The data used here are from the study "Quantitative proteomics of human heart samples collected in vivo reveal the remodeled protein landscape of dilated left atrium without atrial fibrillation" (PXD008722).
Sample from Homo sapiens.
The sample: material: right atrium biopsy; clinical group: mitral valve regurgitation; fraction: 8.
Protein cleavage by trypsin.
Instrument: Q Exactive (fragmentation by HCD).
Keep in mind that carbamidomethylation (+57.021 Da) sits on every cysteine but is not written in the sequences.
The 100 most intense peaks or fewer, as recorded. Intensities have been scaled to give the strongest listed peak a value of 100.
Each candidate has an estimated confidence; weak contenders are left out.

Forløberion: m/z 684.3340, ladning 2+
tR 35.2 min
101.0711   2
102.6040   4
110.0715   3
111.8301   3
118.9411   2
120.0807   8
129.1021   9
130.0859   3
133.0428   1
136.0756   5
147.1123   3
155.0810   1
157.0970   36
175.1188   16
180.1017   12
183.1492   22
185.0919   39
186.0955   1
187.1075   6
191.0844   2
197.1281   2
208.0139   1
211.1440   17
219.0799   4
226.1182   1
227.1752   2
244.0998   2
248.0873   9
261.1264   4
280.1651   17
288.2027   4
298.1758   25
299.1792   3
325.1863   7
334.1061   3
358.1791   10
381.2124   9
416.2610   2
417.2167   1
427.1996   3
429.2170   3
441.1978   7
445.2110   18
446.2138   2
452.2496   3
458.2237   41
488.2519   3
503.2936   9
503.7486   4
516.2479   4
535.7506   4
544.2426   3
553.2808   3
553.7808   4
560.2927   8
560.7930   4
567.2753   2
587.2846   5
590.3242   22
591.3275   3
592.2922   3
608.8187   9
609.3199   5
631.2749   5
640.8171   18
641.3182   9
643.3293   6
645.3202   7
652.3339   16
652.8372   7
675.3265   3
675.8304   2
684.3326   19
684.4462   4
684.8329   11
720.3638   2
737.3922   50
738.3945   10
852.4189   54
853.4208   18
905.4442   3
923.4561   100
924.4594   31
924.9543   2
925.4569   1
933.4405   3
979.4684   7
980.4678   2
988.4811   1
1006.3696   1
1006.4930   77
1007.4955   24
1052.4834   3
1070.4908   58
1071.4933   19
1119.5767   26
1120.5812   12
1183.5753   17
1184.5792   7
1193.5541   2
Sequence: SPIM(ox)ADFSSQIR - firm, 99%
Modifications: oxidation on M4; Monoisotopic mass: 1366.6551 Da; Backbone bonds with an ion: 11 of 11; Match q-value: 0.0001; Protein match: Cullin-associated NEDD8-dissociated protein 2 (CAND2, O75155); Protein's organism: Homo sapiens; Observed mass: 1366.653 Da; Stretches of unproven order: none
Assigned peaks: y1 (175.1188), y2 (288.2027), y3 (416.2610), y4 (503.2936), y5 (590.3242), y6 (737.3922), y7 (852.4189), y8 (923.4561), y9 (1070.4908), y9^2 (535.7506), y10 (1183.5753), y10^2 (592.2922), y11^2 (640.8171), b2 (185.0919), b3 (298.1758), b4 (445.2110), b5 (516.2479), b6 (631.2749), b11 (1193.5541), y6-17 (720.3638), y8-18 (905.4442), y9-64 (1006.4930), y9-18 (1052.4834), y9-64^2 (503.7486), y10-64 (1119.5767), y10-64^2 (560.2927), y11-64^2 (608.8187), b3-18 (280.1651), b4-64 (381.2124), b4-18 (427.1996), b5-64 (452.2496), b6-64 (567.2753), a2 (157.0970), a4 (417.2167), a5 (488.2519), precursor-64^2 (652.3339), precursor-18^2 (675.3265), precursor^2 (684.3326), PI-28 internal (183.1492), M(ox)A-28 internal (191.0844), PI internal (211.1440), M(ox)A internal (219.0799), IM(ox) internal (261.1264), M(ox)AD internal (334.1061), PIM(ox) internal (358.1791), PIM(ox)A internal (429.2170), PIM(ox)AD internal (544.2426), Imm-Q (101.0711), Imm-F (120.0807), b2 M+1 (186.0955), b3 M+1 (299.1792), b4 M+1 (446.2138), y10-64^2 M+1 (560.7930), y5 M+1 (591.3275), y11-64^2 M+1 (609.3199), y11^2 M+1 (641.3182), precursor-64^2 M+1 (652.8372), precursor-18^2 M+1 (675.8304), precursor^2 M+1 (684.8329), y6 M+1 (738.3945), y7 M+1 (853.4208), y8 M+1 (924.4594), y8 M+2 (925.4569), y9-64 M+1 (1007.4955), y9 M+1 (1071.4933), y10-64 M+1 (1120.5812), y10 M+1 (1184.5792)